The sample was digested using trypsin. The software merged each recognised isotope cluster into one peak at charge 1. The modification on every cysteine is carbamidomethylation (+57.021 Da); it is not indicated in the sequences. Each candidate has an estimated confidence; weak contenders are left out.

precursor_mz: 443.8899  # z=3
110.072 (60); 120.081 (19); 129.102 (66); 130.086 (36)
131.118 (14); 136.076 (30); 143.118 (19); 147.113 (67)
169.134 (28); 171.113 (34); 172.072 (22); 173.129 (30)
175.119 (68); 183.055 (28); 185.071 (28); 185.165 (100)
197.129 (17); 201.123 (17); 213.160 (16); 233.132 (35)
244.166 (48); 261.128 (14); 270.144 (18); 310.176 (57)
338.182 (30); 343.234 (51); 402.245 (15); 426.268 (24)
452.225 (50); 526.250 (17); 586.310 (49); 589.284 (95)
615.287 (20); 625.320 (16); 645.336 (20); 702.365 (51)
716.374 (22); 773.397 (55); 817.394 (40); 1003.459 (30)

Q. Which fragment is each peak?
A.
175.119	y1
338.182	y2
452.225	y3
589.284	y4
702.365	y5
817.394	y6
1003.459	y8
213.160	b2
310.176	b3-NH3
185.165	a2
172.072	int(NG)
110.072	imm H
136.076	imm Y

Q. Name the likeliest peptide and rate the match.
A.
- LVNGEDLHNYR (99%)

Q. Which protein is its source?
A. DNA polymerase iota (LOC118275447, A0A9R0DDF4, Spodoptera frugiperda), residues 87 to 97 (other genes whose proteins hold it: 2).